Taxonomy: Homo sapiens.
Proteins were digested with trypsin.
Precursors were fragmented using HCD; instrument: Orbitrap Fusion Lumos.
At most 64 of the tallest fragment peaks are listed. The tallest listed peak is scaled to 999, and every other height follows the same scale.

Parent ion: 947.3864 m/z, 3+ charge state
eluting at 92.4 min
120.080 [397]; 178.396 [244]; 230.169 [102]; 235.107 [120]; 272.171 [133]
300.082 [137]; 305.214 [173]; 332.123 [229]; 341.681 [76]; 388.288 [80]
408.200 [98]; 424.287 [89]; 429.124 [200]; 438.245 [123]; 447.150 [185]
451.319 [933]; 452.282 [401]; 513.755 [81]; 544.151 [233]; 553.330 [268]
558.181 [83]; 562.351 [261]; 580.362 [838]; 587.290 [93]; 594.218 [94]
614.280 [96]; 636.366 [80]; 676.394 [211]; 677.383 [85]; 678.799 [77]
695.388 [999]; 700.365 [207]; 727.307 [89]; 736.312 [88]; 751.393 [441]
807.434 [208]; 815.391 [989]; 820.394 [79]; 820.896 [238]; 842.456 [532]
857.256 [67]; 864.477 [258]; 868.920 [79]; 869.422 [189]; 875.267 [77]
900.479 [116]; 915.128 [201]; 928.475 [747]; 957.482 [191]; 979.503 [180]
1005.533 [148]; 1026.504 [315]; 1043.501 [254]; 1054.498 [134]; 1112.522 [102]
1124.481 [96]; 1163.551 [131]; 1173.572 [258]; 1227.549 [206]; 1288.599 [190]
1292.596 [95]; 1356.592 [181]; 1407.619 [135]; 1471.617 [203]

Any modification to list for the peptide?
Yes. Modification list: a TMTpro tag on the N-terminus, oxidation on M3, phosphorylation on S7, phosphorylation on S12 and a TMTpro tag on K17.

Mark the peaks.
| m/z | ion |
|---|---|
| 451.32 | y1+ |
| 580.36 | y2+ |
| 695.39 | y3+ |
| 842.46 | y4+ |
| 957.48 | y5+ |
| 1124.48 | y6+ |
| 452.28 | b1+ |
| 553.33 | b2+ |
| 700.37 | b3+ |
| 815.39 | b4+ |
| 928.48 | b5+ |
| 1043.50 | b6+ |
| 562.35 | y2-H2O+ |
| 677.38 | y3-H2O+ |
| 1026.50 | y6-H3PO4+ |
| 513.76 | y6-H3PO4++ |
| 1173.57 | y7-H3PO4+ |
| 587.29 | y7-H3PO4++ |
| 1288.60 | y8-H3PO4+ |
| 636.37 | b3-CH4SO+ |
| 751.39 | b4-CH4SO+ |
| 864.48 | b5-CH4SO+ |
| 979.50 | b6-CH4SO+ |
| 1112.52 | b7-H3PO4+ |
| 1227.55 | b8-H3PO4+ |
| 1356.59 | b9-H3PO4+ |
| 1471.62 | b10-H3PO4+ |
| 424.29 | a1+ |
| 900.48 | a5+ |
| 120.08 | imm(F) |
| 305.21 | tag ion |

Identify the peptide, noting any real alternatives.
(tmtpro)-FTM(ox)DLDS(ph)DEDFS(ph)DFDEK(tmtpro)
Confidence: secure

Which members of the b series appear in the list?
b1, b2, b3, b4, b5 and b6.